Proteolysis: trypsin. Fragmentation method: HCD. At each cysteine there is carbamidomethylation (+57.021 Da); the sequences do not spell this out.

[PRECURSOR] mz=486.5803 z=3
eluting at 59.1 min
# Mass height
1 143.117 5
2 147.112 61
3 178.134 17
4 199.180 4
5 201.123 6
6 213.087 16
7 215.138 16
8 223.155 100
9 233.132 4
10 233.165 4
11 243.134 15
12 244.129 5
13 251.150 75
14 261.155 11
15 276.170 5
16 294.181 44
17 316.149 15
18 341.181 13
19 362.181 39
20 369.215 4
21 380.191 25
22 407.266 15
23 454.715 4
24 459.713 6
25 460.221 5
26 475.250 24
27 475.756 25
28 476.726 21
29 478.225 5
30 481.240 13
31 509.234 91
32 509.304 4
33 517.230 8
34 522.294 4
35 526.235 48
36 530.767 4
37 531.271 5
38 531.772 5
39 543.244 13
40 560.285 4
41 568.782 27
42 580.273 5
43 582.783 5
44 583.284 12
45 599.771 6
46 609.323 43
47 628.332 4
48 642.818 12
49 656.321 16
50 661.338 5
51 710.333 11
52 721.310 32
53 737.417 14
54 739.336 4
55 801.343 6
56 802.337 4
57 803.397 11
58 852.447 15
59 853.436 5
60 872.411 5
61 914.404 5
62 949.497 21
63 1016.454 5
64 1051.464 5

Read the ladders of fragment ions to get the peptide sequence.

A neutral mass of 1456.719 Da follows from the precursor at m/z 486.5803 with charge 3+.

In the y series, reading runs from the C-terminus and begins at water plus a proton (19.018):
y1 147.112: +128.094 = K
y2 294.181: +147.069 = F
y3 407.266: +113.085 = L/I
y4 522.294: +115.028 = D
y5 609.323: +87.029 = S
y6 737.417: +128.094 = K
y7 852.447: +115.030 = D
y8 949.497: +97.050 = P
Intact peptide (MH+) less the final y ion: 508.23 = an unassigned stretch

Series: b; read from: N-terminus; start: a proton (1.007):
b2 251.150: +250.143 = possibly H + L/I (order not shown)
b3 380.191: +129.041 = E
b4 509.234: +129.043 = E
b6 721.310: +212.076 = possibly D + P (order not shown)
b? 1051.464: +330.154 = an unassigned stretch
Difference between MH+ less water and the last b ion: 388.25 = an unassigned stretch

So far the sequence reads [250.143]EEPDKSDLFK, with masses in place of the unread parts. Leu and Ile weigh the same, so both are written L.

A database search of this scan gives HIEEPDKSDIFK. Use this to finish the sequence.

HI accounts for the 250.143 gap (calc. 250.143).
Peptide mass: 1456.720 Da (calculated).

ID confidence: 0.99
Peak annotations: 147.112 = y1, 294.181 = y2, 407.266 = y3, 522.294 = y4, 609.323 = y5, 737.417 = y6, 369.215 = y6²⁺, 852.447 = y7, 949.497 = y8, 475.250 = y8²⁺, 251.150 = b2, 380.191 = b3, 509.234 = b4, 721.310 = b6, 1051.464 = b9, 526.235 = b9²⁺, 582.783 = b10²⁺, 656.321 = b11²⁺, 276.170 = y2-H2O, 530.767 = y9-H2O²⁺, 362.181 = b3-H2O, 459.713 = b8-H2O²⁺, 517.230 = b9-H2O²⁺, 223.155 = a2, 481.240 = a4, 213.087 = internal PD, 215.138 = internal IE-CO, 243.134 = internal IE, 244.129 = internal DK, 316.149 = internal SDI, 341.181 = internal PDK, 475.756 = y8²⁺ isotope, 531.271 = y9-H2O²⁺ isotope, 531.772 = y9-H2O²⁺ 2nd isotope